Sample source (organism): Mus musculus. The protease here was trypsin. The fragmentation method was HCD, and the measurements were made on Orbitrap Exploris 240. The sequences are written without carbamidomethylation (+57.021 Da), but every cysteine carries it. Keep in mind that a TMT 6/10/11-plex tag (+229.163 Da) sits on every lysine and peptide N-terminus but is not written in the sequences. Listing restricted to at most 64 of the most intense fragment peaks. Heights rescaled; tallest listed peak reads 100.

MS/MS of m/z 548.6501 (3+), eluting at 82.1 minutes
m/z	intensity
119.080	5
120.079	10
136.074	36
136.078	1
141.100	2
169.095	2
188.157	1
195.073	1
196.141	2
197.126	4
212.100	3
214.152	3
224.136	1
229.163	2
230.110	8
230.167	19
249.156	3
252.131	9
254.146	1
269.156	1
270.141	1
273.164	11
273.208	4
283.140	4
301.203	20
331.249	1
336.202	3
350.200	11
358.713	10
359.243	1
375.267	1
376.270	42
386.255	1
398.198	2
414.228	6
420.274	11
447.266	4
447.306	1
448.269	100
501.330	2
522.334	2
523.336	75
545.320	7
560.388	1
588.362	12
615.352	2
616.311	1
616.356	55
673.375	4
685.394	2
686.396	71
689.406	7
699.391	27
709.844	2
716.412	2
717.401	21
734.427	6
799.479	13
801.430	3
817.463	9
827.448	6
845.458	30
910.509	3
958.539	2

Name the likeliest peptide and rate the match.
1. AFPATQIYFK	near certain, 99%

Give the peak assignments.
ion	m/z
imm. F	120.079
imm. Y	136.074
internal PA-28	141.100
internal PA	169.095
internal TQ-18	212.100
internal TQ	230.110
cleaved tag	230.167
internal PAT-18	252.131
internal PAT	270.141
a1	273.208
b1	301.203
y1-17	359.243
y1	376.270
internal PATQ	398.198
internal ATQI	414.228
a2	420.274
b2	448.269
y2	523.336
b3	545.320
a4	588.362
b4	616.356
y3	686.396
a5	689.406
b5-18	699.391
b5	717.401
y4	799.479
a6	817.463
b6-18	827.448
b6	845.458
y5-17	910.509
b7	958.539

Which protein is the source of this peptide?
Netrin receptor UNC5B (Unc5b, Q8K1S3), residues 71 to 80.

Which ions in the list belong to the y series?
y1, y2, y3 and y4.